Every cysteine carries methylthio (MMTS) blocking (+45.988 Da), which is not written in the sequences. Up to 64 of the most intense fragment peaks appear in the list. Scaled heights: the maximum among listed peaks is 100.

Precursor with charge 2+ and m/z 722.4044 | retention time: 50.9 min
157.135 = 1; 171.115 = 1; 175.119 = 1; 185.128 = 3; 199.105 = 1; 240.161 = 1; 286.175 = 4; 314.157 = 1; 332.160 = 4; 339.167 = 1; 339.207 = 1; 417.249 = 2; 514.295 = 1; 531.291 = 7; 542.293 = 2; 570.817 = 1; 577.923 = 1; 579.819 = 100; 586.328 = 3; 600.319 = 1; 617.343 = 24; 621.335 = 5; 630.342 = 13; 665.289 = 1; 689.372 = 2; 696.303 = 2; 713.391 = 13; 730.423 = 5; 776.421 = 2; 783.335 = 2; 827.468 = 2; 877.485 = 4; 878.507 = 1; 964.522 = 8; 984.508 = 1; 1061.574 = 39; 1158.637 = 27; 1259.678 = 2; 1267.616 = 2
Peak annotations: 175.119 (y1 +R), 617.343 (y5), 730.423 (y6 +I), 877.485 (y7 +F), 964.522 (y8 +S), 1061.574 (y9 +P), 531.291 (y9^2+), 1158.637 (y10 +P), 579.819 (y10^2+), 1259.678 (y11 +T), 630.342 (y11^2+), 185.128 (b2 +AL), 286.175 (b3 +T), 827.468 (b8), 600.319 (y5-NH3), 570.817 (y10-H2O^2+), 621.335 (y11-H2O^2+), 157.135 (a2), 713.391 (precursor-H2O^2+), 171.115 (int(TP-CO)), 199.105 (int(TP)), 332.160 (int(PSF)), 542.293 (int(PPSFI))
Putative peptide: ALTPPSFIPTMLR
Estimated confidence: confident
Runners-up: -
Modifications: none
Precursor mass error: -0.9 ppm
Explained intensity: 92%
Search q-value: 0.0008
From protein: Myotubularin phosphatase domain-containing protein (Tb06.3A7.200, Q585F9)
Location: 358-370
Organism: Trypanosoma brucei

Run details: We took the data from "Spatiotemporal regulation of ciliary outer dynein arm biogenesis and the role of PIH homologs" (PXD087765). Derived from Trypanosoma brucei. Sample conditions: genotype: PIH1D1 RNAi knockdown. For digestion, trypsin was used. Spectra from TripleTOF 5600.